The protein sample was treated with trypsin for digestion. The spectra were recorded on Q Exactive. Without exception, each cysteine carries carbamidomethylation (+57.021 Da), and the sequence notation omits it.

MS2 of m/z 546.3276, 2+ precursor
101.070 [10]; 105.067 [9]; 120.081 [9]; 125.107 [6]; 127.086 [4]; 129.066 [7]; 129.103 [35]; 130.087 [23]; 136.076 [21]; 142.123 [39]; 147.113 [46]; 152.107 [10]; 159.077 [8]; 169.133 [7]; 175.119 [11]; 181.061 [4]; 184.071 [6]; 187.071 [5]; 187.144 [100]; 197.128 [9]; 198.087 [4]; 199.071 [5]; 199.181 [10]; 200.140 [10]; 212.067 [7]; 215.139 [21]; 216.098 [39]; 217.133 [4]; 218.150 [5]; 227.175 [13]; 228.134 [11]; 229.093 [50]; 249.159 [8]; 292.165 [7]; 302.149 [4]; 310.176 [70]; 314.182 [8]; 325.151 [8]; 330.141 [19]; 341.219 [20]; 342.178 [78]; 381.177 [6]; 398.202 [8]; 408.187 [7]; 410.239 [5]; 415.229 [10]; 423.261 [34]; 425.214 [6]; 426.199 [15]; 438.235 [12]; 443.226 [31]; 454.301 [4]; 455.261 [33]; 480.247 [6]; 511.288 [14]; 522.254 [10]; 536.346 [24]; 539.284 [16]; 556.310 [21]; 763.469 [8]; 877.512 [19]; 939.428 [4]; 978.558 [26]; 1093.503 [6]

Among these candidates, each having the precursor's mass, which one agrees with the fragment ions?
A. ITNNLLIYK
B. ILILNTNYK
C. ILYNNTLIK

A
Counting the matched b and y ions gives 10 for A, 4 for B and 3 for C.

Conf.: high
Assignments: y1 147.113; y2 310.176; y3 423.261; y4 536.346; y6 763.469; y7 877.512; y8 978.558; b2 215.139; b4 443.226; b5 556.310; y1-H2O 129.103; y1-NH3 130.087; y2-H2O 292.165; b2-H2O 197.128; b4-H2O 425.214; b4-NH3 426.199; b5-NH3 539.284; a2 187.144; a4 415.229; TN-H2O internal 198.087; LL-CO internal 199.181; NL-CO internal 200.140; TN internal 216.098; LL internal 227.175; NL internal 228.134; NN internal 229.093; TNN internal 330.141; NLL internal 341.219; NNL internal 342.178; NLLI internal 454.301; NNLL internal 455.261; immonium Y 136.076